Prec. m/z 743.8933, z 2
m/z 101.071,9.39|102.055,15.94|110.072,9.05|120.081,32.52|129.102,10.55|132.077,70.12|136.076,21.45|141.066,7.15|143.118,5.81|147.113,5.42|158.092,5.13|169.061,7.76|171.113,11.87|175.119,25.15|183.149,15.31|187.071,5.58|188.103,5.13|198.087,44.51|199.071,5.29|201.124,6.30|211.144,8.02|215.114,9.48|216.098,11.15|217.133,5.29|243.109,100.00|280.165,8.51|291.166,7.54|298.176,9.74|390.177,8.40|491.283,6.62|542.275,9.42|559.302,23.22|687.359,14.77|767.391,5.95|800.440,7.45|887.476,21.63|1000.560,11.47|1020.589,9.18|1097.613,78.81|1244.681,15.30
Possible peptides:
1. (cam)-GQFPLSIQPMGVR, probability 70%
Peak assignments:
175.119 y1
559.302 y5
887.476 y8
1000.560 y9
1097.613 y10
1244.681 y11
243.109 b2
390.177 b3
158.092 y1-17
542.275 y5-17
215.114 a2
183.149 internal PL-28
201.124 internal LS
211.144 internal PL
280.165 internal PLS-18
298.176 internal PLS
101.071 imm. Q
120.081 imm. F

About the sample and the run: The material is from Rattus norvegicus. Recorded for this sample: method: nanoLC-MS/MS, data-dependent acquisition, label-free. Digestion: trypsin.